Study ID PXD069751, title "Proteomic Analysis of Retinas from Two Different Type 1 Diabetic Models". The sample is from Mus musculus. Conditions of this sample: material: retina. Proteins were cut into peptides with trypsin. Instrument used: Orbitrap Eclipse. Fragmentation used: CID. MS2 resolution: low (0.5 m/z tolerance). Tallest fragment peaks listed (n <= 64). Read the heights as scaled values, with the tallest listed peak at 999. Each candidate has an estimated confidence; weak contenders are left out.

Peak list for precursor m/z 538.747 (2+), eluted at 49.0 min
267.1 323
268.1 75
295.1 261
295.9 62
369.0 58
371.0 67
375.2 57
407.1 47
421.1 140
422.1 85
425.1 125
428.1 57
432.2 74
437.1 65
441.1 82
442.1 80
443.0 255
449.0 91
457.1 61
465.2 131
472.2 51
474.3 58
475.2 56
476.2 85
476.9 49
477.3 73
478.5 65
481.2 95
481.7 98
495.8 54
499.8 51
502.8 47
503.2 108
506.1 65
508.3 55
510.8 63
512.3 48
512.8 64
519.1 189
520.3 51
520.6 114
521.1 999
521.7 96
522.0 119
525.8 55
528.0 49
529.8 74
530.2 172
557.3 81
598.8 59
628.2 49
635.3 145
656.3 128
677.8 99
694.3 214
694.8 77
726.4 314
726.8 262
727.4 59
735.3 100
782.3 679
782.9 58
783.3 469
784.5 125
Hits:
  FFFDVGCNK, 0.99
Modifications: none | Elemental formula: C51H69N11O13S | Calculated monoisotopic mass: 1075.4797 Da | Share of listed intensity explained: 24% | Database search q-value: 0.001 | Protein match: Transcriptional regulator protein Pur-beta (Purb, O35295) | Residues: 244-252 | Protein's organism: Mus musculus | Precursor neutral mass: 1075.479 Da
Matched peaks:
m/z 267.1: a2
m/z 295.1: b2
m/z 421.1: y4
m/z 465.2: y8^2+
m/z 503.2: y5-NH3
m/z 557.3: b4
m/z 635.3: y6
m/z 656.3: b5
m/z 782.3: y7